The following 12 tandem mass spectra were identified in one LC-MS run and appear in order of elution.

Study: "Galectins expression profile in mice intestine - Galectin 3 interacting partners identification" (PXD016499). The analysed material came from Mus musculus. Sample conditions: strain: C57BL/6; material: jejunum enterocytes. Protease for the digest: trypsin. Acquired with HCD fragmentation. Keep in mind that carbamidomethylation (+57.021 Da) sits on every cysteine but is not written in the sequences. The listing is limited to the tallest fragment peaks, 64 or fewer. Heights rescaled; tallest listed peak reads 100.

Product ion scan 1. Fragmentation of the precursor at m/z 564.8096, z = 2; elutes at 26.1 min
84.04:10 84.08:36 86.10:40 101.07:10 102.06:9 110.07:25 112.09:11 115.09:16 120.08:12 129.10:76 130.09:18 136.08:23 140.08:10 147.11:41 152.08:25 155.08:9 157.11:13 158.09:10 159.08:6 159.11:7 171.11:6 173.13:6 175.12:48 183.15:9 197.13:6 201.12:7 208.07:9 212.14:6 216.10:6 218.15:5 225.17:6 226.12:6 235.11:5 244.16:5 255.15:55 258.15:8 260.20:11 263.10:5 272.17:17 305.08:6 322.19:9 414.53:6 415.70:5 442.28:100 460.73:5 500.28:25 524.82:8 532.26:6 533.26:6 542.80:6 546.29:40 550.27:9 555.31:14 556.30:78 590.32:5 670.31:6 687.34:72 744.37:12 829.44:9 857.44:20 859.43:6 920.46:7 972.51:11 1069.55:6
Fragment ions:
ion	m/z
L/I immonium	86.10
R-NH3 immonium	112.09
y1-H2O	157.11
y1-NH3	158.09
GL internal	171.11
LS-CO internal	173.13
y1	175.12
LS internal	201.12
NT internal	216.10
y2-NH3	255.15
y2	272.17
y4	442.28
p-NH3++	556.30
b6-NH3	670.31
b6	687.34
b7	744.37
b8	857.44
y8	859.43
y9	972.51
Proposed peptides:
  RLSNTDGLPR - very high
Chemical formula: C46H81N17O16 | Bond coverage: 6 of 9 | Source protein: Alpha-mannosidase 2C1 (Man2c1, Q91W89) | Taxon: Mus musculus

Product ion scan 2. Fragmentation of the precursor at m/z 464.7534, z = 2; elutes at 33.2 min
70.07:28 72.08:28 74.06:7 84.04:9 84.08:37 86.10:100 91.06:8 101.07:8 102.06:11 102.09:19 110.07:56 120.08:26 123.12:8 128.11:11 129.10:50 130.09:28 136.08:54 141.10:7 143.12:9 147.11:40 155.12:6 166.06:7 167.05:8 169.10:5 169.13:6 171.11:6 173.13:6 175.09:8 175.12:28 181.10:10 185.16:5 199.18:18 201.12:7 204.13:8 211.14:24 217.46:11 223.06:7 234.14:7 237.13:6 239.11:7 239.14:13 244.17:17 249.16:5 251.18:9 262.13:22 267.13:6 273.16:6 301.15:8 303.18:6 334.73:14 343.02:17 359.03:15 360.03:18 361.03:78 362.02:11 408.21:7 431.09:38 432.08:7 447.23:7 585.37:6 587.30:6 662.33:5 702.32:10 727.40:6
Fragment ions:
ion	m/z
Q-NH3 immonium	84.04
L/I immonium	86.10
Q immonium	101.07
H immonium	110.07
F immonium	120.08
y1	175.12
a2	199.18
y2	303.18
y6++	408.21
y4	587.30
y5	702.32
Proposed peptides:
  ILDFHQR - very high
Chemical formula: C42H65N13O11 | Bond coverage: 5 of 6 | Source protein: FERM, ARHGEF and pleckstrin domain-containing protein 2 (Farp2, Q91VS8) | Taxon: Mus musculus

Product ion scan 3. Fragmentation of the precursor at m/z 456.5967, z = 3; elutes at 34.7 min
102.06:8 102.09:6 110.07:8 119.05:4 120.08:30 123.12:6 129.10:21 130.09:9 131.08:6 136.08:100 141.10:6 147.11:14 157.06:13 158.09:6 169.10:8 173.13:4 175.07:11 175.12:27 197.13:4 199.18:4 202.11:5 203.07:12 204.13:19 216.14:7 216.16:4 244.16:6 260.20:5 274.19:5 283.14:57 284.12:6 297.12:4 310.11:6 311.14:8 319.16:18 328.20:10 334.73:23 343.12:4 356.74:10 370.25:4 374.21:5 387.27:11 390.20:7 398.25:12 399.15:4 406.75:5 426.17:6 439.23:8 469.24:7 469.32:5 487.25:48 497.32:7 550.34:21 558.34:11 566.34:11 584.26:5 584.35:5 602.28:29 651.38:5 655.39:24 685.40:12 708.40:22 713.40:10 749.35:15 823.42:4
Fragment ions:
ion	m/z
E immonium	102.06
y1-NH3	158.09
y1	175.12
y6++	328.20
y3	374.21
b4	398.25
a5	469.32
b5	497.32
y5	558.34
b6-H2O	566.34
b6	584.35
y6	655.39
a7	685.40
b7	713.40
Proposed peptides:
  RGAIVSEPAIQAR - very high
Chemical formula: C58H102N20O18 | Bond coverage: 7 of 12 | Source protein: Kinesin-like protein KIF13A (Kif13a, Q9EQW7) | Taxon: Mus musculus
Another precursor seems to contribute: SDGTYLVR [z=2] - b2 203.07, y2 274.19, y3 387.27, y4 550.34, y5 651.38, y6 708.40

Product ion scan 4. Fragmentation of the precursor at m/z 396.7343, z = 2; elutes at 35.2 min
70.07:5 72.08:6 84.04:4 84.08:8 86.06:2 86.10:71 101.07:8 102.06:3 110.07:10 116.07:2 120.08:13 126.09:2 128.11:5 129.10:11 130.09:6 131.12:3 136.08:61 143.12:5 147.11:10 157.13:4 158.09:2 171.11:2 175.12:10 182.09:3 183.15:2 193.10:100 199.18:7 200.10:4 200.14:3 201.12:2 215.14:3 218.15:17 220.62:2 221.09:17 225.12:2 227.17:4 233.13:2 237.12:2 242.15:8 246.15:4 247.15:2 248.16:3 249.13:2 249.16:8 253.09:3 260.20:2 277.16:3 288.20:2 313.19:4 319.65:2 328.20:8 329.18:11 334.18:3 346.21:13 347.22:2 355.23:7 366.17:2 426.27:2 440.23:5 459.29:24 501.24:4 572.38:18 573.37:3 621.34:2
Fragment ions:
ion	m/z
Q-NH3 immonium	84.04
K-NH3 immonium	84.08
L/I immonium	86.10
Q immonium	101.07
y1-H2O	129.10
y1-NH3	130.09
Y immonium	136.08
y1	147.11
a2	193.10
IL-CO internal	199.18
QA internal	200.10
y2-H2O	200.14
y2-NH3	201.12
y2	218.15
b2	221.09
IL internal	227.17
LQ internal	242.15
LQA internal	313.19
y3-H2O	328.20
y3-NH3	329.18
b3	334.18
y3	346.21
ILQ internal	355.23
ILQA internal	426.27
y4	459.29
y5	572.38
Proposed peptides:
  GYILQAK - very high
Chemical formula: C37H61N9O10 | Bond coverage: 5 of 6 | Source protein: Glutamate--cysteine ligase regulatory subunit (Gclm, O09172) | Taxon: Mus musculus

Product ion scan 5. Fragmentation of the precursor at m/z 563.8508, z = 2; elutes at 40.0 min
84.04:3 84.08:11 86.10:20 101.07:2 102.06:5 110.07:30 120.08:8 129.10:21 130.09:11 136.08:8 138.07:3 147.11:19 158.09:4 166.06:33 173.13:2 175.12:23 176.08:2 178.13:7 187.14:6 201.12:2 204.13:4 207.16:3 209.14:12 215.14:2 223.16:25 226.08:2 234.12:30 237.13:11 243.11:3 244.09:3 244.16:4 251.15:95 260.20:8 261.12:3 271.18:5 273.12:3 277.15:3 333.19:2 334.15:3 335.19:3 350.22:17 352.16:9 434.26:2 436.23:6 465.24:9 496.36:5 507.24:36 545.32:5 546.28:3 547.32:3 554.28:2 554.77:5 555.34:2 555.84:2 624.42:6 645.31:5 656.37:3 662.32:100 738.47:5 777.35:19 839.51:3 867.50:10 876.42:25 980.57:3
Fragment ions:
ion	m/z
E-H2O immonium	84.04
K-NH3 immonium	84.08
L/I immonium	86.10
Q immonium	101.07
E immonium	102.06
y1-H2O	129.10
y1-NH3	130.09
y1	147.11
y2	260.20
b7++	434.26
b4	496.36
p-NH3++	555.34
p-NH3++ isotope	555.84
b5	624.42
b6	738.47
y7-H2O	839.51
b7	867.50
b8	980.57
Proposed peptides:
  RLLLQNELK - high
Chemical formula: C50H91N15O14 | Bond coverage: 5 of 8 | Source protein: Rho-associated protein kinase 1 (Rock1, P70335) | Taxon: Mus musculus

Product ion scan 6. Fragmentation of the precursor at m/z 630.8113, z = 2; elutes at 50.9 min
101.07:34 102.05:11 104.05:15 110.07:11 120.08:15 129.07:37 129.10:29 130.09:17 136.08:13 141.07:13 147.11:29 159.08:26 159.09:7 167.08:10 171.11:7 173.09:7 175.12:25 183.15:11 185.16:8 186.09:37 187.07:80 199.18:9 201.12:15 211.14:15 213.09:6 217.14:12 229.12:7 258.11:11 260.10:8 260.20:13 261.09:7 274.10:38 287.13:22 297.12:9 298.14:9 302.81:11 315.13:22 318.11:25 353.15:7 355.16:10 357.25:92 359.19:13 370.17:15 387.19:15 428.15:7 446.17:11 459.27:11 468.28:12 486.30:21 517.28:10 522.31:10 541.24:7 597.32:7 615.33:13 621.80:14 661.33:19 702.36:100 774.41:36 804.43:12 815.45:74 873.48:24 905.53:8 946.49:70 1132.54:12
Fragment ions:
ion	m/z
a2	101.07
E immonium	102.05
M immonium	104.05
b2	129.07
y1-H2O	129.10
y1-NH3	130.09
y1	147.11
GE-CO internal	159.08
PL-CO internal	183.15
b3	186.09
GE internal	187.07
LS internal	201.12
PL internal	211.14
AGE internal	258.11
y2	260.20
EM internal	261.09
a4	287.13
b4-H2O	297.12
b4	315.13
GEM internal	318.11
y3	357.25
b5-H2O	428.15
b5	446.17
y4-H2O	468.28
b6-H2O	541.24
y5-H2O	597.32
y5	615.33
p-H2O++	621.80
y6	702.36
y7	815.45
y8	946.49
Proposed peptides:
  GAGEMLSEEPLK - very high
Chemical formula: C53H89N13O20S | Bond coverage: 9 of 11

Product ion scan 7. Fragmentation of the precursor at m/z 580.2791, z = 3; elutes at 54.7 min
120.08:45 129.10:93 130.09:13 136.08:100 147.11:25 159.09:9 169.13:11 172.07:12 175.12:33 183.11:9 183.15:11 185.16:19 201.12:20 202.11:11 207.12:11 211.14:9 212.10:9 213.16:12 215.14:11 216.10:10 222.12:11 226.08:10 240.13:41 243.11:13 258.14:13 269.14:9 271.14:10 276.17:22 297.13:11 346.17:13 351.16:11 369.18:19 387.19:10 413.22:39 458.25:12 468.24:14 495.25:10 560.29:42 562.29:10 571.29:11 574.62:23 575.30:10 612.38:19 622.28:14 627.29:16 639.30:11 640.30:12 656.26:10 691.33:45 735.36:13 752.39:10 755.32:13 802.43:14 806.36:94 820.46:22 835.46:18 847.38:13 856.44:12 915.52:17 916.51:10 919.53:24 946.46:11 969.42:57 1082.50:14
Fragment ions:
ion	m/z
F immonium	120.08
Y immonium	136.08
GN internal	172.07
y1	175.12
y3++	207.12
b2-H2O	240.13
b2	258.14
VGN internal	271.14
y2	276.17
y5++	346.17
b3-H2O	369.18
b3	387.19
y3	413.22
b4-H2O	468.24
y4	560.29
y10++	627.29
b6-H2O	639.30
b6-NH3	640.30
y5	691.33
b7-H2O	752.39
y6	806.36
y7	969.42
y8	1082.50
Proposed peptides:
  EKEVGNLYDMFHTR - very high
Chemical formula: C76H115N21O24S | Bond coverage: 11 of 13 | Source protein: Deoxynucleoside triphosphate triphosphohydrolase SAMHD1 (Samhd1, Q60710) | Taxon: Mus musculus

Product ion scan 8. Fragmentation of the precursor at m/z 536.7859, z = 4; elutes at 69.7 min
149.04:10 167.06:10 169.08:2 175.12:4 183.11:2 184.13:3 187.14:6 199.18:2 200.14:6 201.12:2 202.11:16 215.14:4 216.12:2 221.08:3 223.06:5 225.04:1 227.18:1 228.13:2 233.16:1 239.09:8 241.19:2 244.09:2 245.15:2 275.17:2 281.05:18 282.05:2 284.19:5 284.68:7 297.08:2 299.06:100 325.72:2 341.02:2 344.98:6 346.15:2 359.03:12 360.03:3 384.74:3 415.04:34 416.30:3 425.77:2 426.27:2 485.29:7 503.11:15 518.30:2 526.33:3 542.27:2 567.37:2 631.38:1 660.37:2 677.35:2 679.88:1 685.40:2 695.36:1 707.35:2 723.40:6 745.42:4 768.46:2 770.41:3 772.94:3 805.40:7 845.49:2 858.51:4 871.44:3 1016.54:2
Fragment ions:
ion	m/z
a2	200.14
b2	228.13
y3	416.30
y5	660.37
b12-H2O++	677.35
y11++	679.88
y12++	723.40
y13++	772.94
y8	1016.54
Proposed peptides:
  NIENEVSTLKDQLEDLRK - high
Chemical formula: C90H154N26O34 | Bond coverage: 7 of 17 | Source protein: Rho-associated protein kinase 1 (Rock1, P70335) | Taxon: Mus musculus

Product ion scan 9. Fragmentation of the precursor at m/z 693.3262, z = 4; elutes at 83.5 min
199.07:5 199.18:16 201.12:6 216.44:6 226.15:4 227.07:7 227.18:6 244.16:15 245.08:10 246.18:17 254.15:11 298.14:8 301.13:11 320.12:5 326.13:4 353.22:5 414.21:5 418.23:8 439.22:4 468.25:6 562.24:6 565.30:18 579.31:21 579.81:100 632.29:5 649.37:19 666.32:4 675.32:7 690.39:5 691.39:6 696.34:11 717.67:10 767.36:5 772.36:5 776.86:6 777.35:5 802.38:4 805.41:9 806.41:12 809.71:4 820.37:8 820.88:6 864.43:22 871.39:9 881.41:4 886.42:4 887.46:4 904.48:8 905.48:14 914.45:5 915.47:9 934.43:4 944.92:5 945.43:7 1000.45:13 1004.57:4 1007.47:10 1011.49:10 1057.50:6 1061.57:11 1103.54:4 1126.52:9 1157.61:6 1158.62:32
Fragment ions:
ion	m/z
b2-H2O	227.07
b2	245.08
y2	246.18
FGD internal	320.12
b3-H2O	326.13
LYH internal	414.21
y4	418.23
b4-H2O	439.22
YHFN internal	562.24
y5	565.30
y11++	632.29
y6	696.34
y19+++	717.67
y7	767.36
y14++	776.86
y21+++	809.71
y15++	820.37
y8	864.43
b15-H2O++	871.39
b7-H2O	886.42
b16-H2O++	944.92
b8-H2O	1000.45
y18++	1007.47
y9	1011.49
y10	1126.52
Proposed peptides:
  EDVLYHFNLSTSTHDFPAMFGDVK - very high
Chemical formula: C126H180N30O39S | Bond coverage: 15 of 23 | Source protein: Uridine phosphorylase 1 (Upp1, P52624) | Taxon: Mus musculus

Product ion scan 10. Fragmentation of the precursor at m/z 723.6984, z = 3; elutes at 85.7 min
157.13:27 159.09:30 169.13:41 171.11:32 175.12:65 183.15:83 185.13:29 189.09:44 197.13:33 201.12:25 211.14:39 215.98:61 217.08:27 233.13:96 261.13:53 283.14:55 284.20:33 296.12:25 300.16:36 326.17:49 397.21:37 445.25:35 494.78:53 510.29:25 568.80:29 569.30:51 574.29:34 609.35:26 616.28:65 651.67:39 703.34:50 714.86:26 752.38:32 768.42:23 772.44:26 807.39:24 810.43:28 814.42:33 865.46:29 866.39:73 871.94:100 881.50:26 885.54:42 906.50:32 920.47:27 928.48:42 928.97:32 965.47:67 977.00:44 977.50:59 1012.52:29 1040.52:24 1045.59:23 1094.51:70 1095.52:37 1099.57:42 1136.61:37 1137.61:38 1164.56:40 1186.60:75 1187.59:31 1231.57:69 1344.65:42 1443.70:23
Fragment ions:
ion	m/z
y1	175.12
a2	189.09
b2	217.08
AIV internal	284.20
b3-H2O	296.12
LDA internal	300.16
PLD internal	326.17
PLDA internal	397.21
y5	445.25
PLDAI internal	510.29
y6	574.29
PLDAIV internal	609.35
y11++	616.28
y18+++	651.67
y7	703.34
y15++	814.42
y8	866.39
y16++	871.94
y17++	928.48
y9	965.47
y18++	977.00
y18++ isotope	977.50
y10	1094.51
b11-H2O	1186.60
y11	1231.57
y12	1344.65
y13	1443.70
Proposed peptides:
  DTPLDAIVIHEVYEEGAAAR - very high
Chemical formula: C95H149N25O33 | Bond coverage: 14 of 19 | Source protein: InaD-like protein (Patj, Q63ZW7) | Taxon: Mus musculus

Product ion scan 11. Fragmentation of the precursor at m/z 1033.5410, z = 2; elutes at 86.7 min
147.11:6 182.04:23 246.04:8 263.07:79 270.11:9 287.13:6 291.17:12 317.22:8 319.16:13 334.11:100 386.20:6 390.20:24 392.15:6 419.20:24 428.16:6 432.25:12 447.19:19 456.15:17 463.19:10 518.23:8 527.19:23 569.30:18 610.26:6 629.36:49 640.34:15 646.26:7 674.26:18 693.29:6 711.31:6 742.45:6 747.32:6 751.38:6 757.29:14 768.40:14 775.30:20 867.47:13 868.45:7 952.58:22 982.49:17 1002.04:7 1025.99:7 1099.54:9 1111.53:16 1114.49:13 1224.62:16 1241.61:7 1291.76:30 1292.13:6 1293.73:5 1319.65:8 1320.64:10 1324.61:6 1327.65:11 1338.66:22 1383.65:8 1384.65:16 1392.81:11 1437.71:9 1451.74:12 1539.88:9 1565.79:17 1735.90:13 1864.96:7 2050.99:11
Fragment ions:
ion	m/z
y1	147.11
TGNL internal	386.20
b3-CH4SO	392.15
a3	428.16
b3	456.15
b4-CH4SO	463.19
b4	527.19
y6	629.36
a5	646.26
b5	674.26
b6-CH4SO	711.31
y7	742.45
a6	747.32
b6-H2O	757.29
b6	775.30
y9	952.58
b9	1114.49
y12	1291.76
b11	1324.61
y13	1392.81
b12	1437.71
y14	1539.88
Proposed peptides:
  (ac)-M(ox)EHAFTPLEPLLPTGNLK - high
Chemical formula: C94H148N22O28S | Bond coverage: 8 of 17 | Source protein: Thiamine pyrophosphokinase 1 (Tpk1, Q9R0M5) | Taxon: Mus musculus

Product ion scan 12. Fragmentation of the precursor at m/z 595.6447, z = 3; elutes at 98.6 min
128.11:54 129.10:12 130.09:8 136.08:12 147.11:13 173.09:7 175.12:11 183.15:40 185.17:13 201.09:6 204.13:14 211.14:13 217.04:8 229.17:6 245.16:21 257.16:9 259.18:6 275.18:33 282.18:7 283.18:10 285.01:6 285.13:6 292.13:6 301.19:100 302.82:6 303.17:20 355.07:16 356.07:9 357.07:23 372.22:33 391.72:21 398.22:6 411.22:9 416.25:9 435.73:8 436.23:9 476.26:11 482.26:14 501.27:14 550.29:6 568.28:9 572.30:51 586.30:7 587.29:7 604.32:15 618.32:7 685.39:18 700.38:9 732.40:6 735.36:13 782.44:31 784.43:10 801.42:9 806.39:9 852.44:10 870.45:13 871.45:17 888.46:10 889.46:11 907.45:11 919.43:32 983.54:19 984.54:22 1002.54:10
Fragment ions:
ion	m/z
Y immonium	136.08
y1	175.12
a2	185.17
y2-NH3	257.16
y4	476.26
y5-NH3	587.29
y5	604.32
b5	618.32
y6	735.36
y7	806.39
y8	907.45
Proposed peptides:
  LVYQNIFTAMQAMVR - high
Chemical formula: C80H129N21O21S2 | Bond coverage: 7 of 14 | Source protein: Guanine nucleotide-binding protein subunit alpha-11 (Gna11, P21278) | Taxon: Mus musculus